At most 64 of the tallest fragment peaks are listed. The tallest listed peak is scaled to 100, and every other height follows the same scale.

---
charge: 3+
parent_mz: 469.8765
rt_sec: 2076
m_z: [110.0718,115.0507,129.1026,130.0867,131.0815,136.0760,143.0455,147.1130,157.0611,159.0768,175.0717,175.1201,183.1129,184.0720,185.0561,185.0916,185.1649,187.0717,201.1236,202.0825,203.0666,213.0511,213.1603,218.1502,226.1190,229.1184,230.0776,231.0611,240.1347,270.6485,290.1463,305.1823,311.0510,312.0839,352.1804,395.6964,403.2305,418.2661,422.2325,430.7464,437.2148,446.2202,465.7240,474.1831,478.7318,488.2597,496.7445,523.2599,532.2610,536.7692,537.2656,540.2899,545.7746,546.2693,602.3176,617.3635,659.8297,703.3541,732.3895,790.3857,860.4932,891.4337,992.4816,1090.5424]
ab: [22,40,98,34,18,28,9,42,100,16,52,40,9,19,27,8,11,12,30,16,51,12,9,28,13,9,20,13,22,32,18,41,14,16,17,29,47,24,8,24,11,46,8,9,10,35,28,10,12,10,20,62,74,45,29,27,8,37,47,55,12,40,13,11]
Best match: NDDATTSYHIDR
How sure: 0.99
PTMs: none
Elemental formula: C57H86N18O24
Matched intensity: 34%
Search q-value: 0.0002
Species: Segatella baroniae
Measured neutral mass: 1406.608 Da
Identified fragments: 175.12 -> y1; 290.15 -> y2; 403.23 -> y3; 540.29 -> y4; 270.65 -> y4^2+; 703.35 -> y5; 352.18 -> y5^2+; 790.39 -> y6; 395.70 -> y6^2+; 891.43 -> y7; 446.22 -> y7^2+; 992.48 -> y8; 496.74 -> y8^2+; 532.26 -> y9^2+; 230.08 -> b2; 523.26 -> y4-NH3; 437.21 -> y7-H2O^2+; 213.05 -> b2-NH3; 202.08 -> a2; 110.07 -> H immonium; 136.08 -> Y immonium
Apparently also in the isolation window: SDLNDKDAQLSAK/3 at m/z 468.90, with 147.11 -> y1; 203.07 -> b2; 218.15 -> y2; 305.18 -> y3; 418.27 -> y4; 617.36 -> y6; 732.39 -> y7

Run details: The biological material was derived from Segatella baroniae B14. The proteins underwent trypsin digestion. Mass spectrometer: Q Exactive HF. Fragmentation method: HCD.